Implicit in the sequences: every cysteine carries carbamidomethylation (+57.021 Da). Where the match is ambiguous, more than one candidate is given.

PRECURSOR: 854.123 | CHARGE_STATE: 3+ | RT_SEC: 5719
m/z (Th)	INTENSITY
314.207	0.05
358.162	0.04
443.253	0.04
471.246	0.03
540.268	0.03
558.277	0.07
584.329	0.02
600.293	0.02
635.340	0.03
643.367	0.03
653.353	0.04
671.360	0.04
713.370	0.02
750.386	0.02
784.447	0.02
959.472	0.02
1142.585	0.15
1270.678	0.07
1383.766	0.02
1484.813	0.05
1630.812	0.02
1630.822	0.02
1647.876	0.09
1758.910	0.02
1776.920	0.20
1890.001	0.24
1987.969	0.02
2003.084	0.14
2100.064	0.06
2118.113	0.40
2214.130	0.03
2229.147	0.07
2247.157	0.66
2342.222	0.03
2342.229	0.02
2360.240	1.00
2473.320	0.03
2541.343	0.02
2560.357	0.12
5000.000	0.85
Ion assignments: 1142.585 y9 | 1270.678 y10 | 1383.766 y11 | 1484.813 y12 | 1647.876 y13 | 2560.357 precursor
Ranked matches:
* TIIEDLIDYTLKPDEYHQLLK: 0.90
Modified residues: none
Monoisotopic mass: 2559.3472 Da
Bonds covered: 5 of 20
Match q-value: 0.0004
Order not fixed by the main ion series: T1-D8, P13-K21

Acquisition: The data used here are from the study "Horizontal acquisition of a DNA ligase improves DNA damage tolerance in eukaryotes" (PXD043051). Origin (species): Adineta vaga. Conditions of this sample: material: whole animal soluble protein extract. Enzyme used for proteolysis: trypsin. MS used: timsTOF Pro.